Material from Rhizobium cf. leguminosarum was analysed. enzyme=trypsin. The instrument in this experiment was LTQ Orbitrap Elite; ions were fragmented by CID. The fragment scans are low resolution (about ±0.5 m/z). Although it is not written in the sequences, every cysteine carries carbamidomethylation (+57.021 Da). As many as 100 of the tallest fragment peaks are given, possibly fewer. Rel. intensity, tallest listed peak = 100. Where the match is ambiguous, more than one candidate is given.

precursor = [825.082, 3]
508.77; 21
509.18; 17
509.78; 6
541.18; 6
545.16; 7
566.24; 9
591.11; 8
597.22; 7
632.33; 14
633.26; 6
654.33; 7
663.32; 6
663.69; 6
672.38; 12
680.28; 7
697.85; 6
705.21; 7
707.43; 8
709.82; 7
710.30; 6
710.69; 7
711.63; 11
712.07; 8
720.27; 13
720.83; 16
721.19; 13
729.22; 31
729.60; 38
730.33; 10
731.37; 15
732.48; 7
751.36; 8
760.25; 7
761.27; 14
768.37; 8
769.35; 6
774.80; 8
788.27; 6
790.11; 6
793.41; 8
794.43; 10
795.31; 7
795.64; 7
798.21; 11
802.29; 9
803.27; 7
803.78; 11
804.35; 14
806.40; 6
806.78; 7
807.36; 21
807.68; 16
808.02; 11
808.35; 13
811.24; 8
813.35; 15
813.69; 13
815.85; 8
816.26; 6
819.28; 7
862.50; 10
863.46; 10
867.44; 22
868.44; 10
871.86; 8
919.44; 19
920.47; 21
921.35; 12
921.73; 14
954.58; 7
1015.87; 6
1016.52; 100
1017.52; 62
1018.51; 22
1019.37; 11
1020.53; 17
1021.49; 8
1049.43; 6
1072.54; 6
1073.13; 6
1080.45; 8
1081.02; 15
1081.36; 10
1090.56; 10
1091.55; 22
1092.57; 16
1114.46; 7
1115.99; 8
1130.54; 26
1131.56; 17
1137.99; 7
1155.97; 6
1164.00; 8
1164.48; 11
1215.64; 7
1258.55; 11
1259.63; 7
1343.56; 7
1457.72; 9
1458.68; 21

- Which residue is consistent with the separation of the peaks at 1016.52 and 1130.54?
  gap=114.02; residue=asparagine (N); residue mass=114.04

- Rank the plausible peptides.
  AKNPGGATAVSTCGANPGMVSWLVK
Estimated confidence: very high
Not ruled out: -

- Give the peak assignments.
  508.77 (y9 2+), 632.33 (y5), 633.26 (y5 M+1), 672.38 (b15 2+), 680.28 (b8-NH3), 709.82 (y13 2+), 720.27 (b16-H2O 2+), 729.60 (b16 2+), 731.37 (y6), 732.48 (y6 M+1), 760.25 (y14 2+), 768.37 (b9), 804.35 (y15 2+), 806.40 (b18 2+), 862.50 (y7), 867.44 (b10), 868.44 (b10 M+1), 871.86 (b19 2+), 919.44 (y8), 921.73 (b20 2+), 954.58 (b11), 1016.52 (y9), 1017.52 (y9 M+1), 1081.02 (y22 2+), 1114.46 (b23 2+), 1130.54 (y10), 1131.56 (y10 M+1), 1164.48 (b24 2+), 1215.64 (b13), 1258.55 (y12), 1259.63 (y12 M+1), 1343.56 (b15), 1457.72 (b16)